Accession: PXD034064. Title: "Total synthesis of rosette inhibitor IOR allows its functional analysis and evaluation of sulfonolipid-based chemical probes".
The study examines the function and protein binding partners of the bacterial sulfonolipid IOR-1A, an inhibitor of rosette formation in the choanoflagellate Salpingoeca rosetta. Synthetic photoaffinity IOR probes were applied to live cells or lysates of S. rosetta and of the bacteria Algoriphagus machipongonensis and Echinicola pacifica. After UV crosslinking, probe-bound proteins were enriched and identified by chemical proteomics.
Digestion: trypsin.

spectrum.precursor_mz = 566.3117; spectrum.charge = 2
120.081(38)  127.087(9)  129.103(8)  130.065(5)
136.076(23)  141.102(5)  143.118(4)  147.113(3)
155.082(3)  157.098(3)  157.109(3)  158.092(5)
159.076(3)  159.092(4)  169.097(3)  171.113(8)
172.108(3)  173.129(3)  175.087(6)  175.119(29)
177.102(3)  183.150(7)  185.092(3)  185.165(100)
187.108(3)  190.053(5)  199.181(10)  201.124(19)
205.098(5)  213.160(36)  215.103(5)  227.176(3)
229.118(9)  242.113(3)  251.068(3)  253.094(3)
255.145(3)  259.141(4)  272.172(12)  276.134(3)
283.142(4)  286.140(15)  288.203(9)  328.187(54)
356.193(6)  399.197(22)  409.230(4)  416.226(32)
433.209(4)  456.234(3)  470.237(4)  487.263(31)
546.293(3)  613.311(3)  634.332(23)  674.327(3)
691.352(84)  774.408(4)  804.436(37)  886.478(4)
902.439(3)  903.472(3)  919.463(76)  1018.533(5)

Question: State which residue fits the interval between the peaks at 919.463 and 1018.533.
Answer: The match is valine (V): gap 99.070, residue mass 99.068.

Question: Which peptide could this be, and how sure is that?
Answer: LVDLGFAPSGR
P(correct): 0.99
Other possibilities: none in contention

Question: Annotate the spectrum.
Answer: 175.119 y1 +R, 416.226 y4 +PSG, 487.263 y5 +A, 634.332 y6 +F, 691.352 y7 +G, 804.436 y8 +L, 919.463 y9 +D, 1018.533 y10 +V, 213.160 b2 +LV, 328.187 b3 +D, 157.109 y1-H2O, 158.092 y1-NH3, 399.197 y4-NH3, 470.237 y5-NH3, 674.327 y7-NH3, 902.439 y9-NH3, 185.165 a2, 141.102 internal-AP-CO, 143.118 internal-LG-CO, 157.098 internal-PS-CO, 169.097 internal-AP, 171.113 internal-LG, 177.102 internal-GF-CO, 185.092 internal-PS, 187.108 internal-VD-CO, 201.124 internal-DL-CO, 205.098 internal-GF, 215.103 internal-VD, 229.118 internal-DL, 242.113 internal-PSG, 276.134 internal-GFA, 286.140 internal-DLG, 433.209 internal-DLGF, 120.081 imm. F

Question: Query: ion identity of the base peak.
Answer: m/z 185.165 is labelled a2, which refers to the first 2 residues (LV), charge 1+, minus CO.

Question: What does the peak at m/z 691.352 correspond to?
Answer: The signal at m/z 691.352 is annotated y7: the last 7 residues (GFAPSGR), charge 1+.

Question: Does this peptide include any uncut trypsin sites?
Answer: None.